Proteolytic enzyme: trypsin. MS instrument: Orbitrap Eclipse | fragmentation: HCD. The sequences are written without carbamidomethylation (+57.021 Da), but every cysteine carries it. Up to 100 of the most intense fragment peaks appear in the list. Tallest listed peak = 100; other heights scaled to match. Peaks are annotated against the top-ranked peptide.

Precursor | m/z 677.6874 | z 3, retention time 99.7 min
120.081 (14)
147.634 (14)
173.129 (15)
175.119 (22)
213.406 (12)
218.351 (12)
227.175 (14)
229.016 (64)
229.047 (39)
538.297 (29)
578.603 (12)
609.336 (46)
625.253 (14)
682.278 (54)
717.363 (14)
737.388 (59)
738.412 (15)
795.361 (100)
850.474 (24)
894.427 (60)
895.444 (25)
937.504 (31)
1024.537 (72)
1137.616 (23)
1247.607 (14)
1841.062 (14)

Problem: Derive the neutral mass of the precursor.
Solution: With 1.00728 as the proton mass, (m/z − 1.00728) × 3 = 2030.040 Da.

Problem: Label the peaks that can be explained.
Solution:
795.361,b8
1024.537,y9
894.427,b9
737.388,y6
682.278,b7
609.336,y5
937.504,y8
538.297,y4
850.474,y7
1137.616,y10
175.119,y1
625.253,b6

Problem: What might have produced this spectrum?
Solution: SHADDVGLVLSSLQASIYR
Conf.: confident, 99%
Competing matches: none in contention

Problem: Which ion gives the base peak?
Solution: The signal at m/z 795.361 is annotated b8: the first 8 residues (SHADDVGL), charge 1+.

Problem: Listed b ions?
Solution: b6, b7, b8 and b9.

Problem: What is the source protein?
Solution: RNA binding protein fox-1 homolog 1 (RBFOX1, Q9NWB1), residues 370 to 388.